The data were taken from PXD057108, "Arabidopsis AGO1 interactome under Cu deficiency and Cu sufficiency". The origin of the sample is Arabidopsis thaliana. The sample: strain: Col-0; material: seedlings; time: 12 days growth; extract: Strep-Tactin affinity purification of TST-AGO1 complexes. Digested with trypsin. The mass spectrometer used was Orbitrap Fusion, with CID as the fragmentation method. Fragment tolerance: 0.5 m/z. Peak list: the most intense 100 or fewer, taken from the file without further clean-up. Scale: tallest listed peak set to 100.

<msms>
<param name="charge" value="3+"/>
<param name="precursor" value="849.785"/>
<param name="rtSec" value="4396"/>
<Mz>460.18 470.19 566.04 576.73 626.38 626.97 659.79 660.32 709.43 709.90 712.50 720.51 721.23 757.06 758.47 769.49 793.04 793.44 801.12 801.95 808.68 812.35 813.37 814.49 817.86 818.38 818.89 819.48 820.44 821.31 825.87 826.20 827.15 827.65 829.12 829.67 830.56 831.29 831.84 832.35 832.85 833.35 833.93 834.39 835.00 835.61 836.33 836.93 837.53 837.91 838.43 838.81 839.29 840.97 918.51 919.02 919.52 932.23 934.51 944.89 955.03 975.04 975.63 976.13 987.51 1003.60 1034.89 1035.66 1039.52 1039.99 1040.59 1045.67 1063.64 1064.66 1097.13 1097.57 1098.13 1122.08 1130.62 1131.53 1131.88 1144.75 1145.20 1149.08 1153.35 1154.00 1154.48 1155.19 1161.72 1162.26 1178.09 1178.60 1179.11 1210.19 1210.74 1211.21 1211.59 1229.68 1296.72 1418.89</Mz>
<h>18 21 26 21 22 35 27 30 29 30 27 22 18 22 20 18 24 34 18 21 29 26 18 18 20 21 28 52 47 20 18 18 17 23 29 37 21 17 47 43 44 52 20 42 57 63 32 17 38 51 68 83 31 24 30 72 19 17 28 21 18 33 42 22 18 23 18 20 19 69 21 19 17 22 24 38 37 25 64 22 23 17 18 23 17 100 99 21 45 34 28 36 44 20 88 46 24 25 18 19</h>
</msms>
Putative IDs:
1. KLLDELGIVAEDVPVDEFTPLGR, carrying a sodium ion in place of a proton (+21.982 Da) at an undetermined site (90%)
Precursor neutral mass: 2546.333 Da
Assignments: 470.19 = b4 | 566.04 = y10++ | 660.32 = b12++ | 709.43 = b13++ | 712.50 = b6 | 769.49 = b7 | 819.48 = y7 | 833.35 = y15++ | 918.51 = y17++ | 934.51 = y8 | 975.04 = y18++ | 1035.66 = b10-NH3 | 1039.99 = y19++ | 1097.13 = y20++ | 1130.62 = y10 | 1131.53 = y10 isotope | 1154.00 = y21++ | 1210.19 = y22++ | 1229.68 = y11